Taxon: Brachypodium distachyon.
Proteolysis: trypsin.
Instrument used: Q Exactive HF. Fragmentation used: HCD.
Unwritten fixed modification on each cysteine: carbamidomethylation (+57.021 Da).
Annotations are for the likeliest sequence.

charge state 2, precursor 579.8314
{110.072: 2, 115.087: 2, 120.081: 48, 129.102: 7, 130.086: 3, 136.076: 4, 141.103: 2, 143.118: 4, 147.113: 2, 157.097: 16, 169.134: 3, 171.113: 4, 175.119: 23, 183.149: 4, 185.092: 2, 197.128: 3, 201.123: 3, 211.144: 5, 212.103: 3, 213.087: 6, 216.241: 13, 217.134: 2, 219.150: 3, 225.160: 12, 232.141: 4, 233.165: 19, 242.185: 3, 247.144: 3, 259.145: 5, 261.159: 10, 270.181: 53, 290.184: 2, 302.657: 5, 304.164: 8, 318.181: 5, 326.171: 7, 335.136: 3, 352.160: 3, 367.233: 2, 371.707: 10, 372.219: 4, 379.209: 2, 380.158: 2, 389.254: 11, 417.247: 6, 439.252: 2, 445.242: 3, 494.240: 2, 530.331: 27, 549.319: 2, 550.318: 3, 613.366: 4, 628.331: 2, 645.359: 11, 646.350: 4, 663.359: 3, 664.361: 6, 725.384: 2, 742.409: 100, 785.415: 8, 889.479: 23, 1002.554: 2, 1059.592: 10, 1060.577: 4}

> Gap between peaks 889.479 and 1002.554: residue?
The gap equals 113.075 and corresponds to leucine or isoleucine (L/I), which has a residue mass of 113.084.

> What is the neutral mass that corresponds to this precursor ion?
Take the m/z, subtract 1.00728, multiply what remains by 2, and you get 1157.648 Da.

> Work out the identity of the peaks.
175.119	y1
304.164	y2
530.331	y4
645.359	y5
371.707	y6^2
889.479	y7
445.242	y7^2
1002.554	y8
1059.592	y9
157.097	b2
270.181	b3
417.247	b4
742.409	b7
628.331	y5-NH3
725.384	y6-NH3
129.102	a2
242.185	a3
389.254	a4
143.118	int. GL-CO
171.113	int. GL
185.092	int. PD-CO
213.087	int. PD
233.165	int. LF-CO
261.159	int. LF
318.181	int. GLF
326.171	int. PDI
439.252	int. PDII
120.081	Imm-F

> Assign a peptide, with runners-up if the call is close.
VGLFPDIIER (confidence 99%)

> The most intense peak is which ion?
mz=742.409; ion=b7; description=the first 7 residues (VGLFPDI), charge 1+

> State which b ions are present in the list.
b2, b3, b4 and b7.

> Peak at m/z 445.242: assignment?
m/z 445.242 is due to y7^2, that is, the last 7 residues (FPDIIER), charge 2+.